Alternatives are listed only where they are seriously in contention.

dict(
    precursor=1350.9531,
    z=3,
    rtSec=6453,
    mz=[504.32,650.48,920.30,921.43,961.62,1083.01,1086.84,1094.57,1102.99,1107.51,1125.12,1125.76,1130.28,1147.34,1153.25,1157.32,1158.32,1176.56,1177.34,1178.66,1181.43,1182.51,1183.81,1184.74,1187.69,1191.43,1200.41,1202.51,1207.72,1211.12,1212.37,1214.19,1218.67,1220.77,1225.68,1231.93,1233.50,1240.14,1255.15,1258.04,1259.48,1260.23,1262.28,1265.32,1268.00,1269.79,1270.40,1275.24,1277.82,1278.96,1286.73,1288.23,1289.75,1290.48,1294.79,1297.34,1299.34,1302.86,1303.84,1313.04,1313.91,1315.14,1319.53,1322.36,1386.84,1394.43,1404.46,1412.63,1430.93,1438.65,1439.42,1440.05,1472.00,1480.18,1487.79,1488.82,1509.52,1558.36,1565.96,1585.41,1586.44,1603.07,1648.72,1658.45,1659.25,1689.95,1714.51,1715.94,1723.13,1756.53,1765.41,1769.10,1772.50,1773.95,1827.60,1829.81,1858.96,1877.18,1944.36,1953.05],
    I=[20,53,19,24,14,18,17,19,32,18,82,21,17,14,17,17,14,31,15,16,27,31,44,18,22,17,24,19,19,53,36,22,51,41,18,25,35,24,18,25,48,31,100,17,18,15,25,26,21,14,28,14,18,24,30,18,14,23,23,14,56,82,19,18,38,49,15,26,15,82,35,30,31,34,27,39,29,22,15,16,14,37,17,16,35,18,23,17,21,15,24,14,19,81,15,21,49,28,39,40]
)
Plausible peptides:
* GILGYTEDQVVSC(cam)DFN(deam)SNSHSSTFDAGAGIALNDNFVK [tentative, 55%]
* GILGYTEDQVVSC(cam)DFNSN(deam)SHSSTFDAGAGIALNDNFVK [speculative, 15%]
* GILGYTEDQ(deam)VVSC(cam)DFNSNSHSSTFDAGAGIALNDNFVK [speculative, 5%]
* other [speculative, 25%]
Precursor neutral mass: 4049.837 Da
Explained peaks, assuming the first:
y27²⁺: 1438.65
y25²⁺: 1315.14
y12: 1218.67
b37²⁺: 1953.05
y31²⁺: 1659.25
y24²⁺: 1258.04
b35²⁺: 1829.81
b5: 504.32
y8: 920.30
y21²⁺: 1083.01
y13: 1289.75
b32²⁺: 1658.45

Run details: The proteins underwent trypsin digestion. Fragmentation mode: CID. Fragment tolerance: 0.5 m/z.